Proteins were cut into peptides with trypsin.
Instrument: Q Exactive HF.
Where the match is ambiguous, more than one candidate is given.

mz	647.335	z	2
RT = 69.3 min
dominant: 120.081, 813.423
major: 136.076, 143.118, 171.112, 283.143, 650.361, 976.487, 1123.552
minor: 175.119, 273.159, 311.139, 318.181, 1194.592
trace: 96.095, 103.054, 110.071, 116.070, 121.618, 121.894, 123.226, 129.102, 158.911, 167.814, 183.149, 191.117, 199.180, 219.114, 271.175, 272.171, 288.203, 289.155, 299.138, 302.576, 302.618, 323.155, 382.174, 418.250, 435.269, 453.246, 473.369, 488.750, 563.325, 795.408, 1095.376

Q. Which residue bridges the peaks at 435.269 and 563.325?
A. Delta = 128.056; match: glutamine (Q) (residue mass 128.059).

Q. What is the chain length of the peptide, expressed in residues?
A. Its length is 10 residues.

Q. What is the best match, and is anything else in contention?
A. VAFYYSQFLR [99%]

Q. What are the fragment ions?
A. 120.081 -> immonium F | 136.076 -> immonium Y | 143.118 -> a2 | 171.112 -> b2 | 175.119 -> y1 | 191.117 -> int(AF-CO) | 219.114 -> int(AF) | 271.175 -> y2-NH3 | 283.143 -> int(FY-CO) | 288.203 -> y2 | 311.139 -> int(FY) | 318.181 -> b3 | 382.174 -> int(AFY) | 435.269 -> y3 | 488.750 -> y7++ | 563.325 -> y4 | 650.361 -> y5 | 795.408 -> y6-H2O | 813.423 -> y6 | 976.487 -> y7 | 1123.552 -> y8 | 1194.592 -> y9

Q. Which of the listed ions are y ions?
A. y1, y2, y3, y4, y5, y6, y7, y8 and y9.

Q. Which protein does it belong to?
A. Nephrocystin 3-like N-terminal domain-containing protein (ASPBRDRAFT_162737, A0A1L9U5M6), residues 965 to 974.